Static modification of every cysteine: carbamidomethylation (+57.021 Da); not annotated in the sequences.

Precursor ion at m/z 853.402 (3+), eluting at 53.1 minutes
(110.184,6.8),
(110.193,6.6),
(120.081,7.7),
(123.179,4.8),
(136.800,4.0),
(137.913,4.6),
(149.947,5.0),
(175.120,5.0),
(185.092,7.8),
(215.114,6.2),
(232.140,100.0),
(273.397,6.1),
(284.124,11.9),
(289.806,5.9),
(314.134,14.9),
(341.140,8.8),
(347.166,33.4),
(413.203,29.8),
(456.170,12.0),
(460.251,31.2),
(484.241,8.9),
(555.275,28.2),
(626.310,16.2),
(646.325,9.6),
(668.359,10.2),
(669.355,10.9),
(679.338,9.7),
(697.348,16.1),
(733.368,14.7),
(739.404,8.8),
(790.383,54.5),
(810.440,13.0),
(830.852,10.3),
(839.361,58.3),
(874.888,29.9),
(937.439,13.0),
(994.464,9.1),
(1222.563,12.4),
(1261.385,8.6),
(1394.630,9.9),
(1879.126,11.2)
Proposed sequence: AAPSEVAAIAPGEGDGGGGGFGSWLDGR (near certain, 99%)
Elemental formula: C110H164N32O39 | Monoisotopic mass: 2557.1833 Da | Protein's organism: Homo sapiens | Precursor neutral mass: 2557.184 Da | Order not fixed by the main ion series: A1-V6, P11-E13, G14-D15
Annotated peaks: {"immonium F": 120.081, "y1": 175.120, "internal-PS": 185.092, "y2-17": 215.114, "y2": 232.140, "internal-PGE": 284.124, "internal-PSE": 314.134, "y3": 347.166, "internal-PSEV": 413.203, "internal-PGEGD": 456.170, "y4": 460.251, "internal-PSEVA": 484.241, "b6": 555.275, "b7": 626.310, "y5": 646.325, "a8": 669.355, "b8-18": 679.338, "b8": 697.348, "y6": 733.368, "y7": 790.383, "b9": 810.440, "y18-17^2": 830.852, "y18^2": 839.361, "y19^2": 874.888, "y8": 937.439, "y9": 994.464, "y13": 1222.563, "y15": 1394.630}

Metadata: Sample from Homo sapiens. The enzyme used for digestion was trypsin. Fragmentation was done with HCD.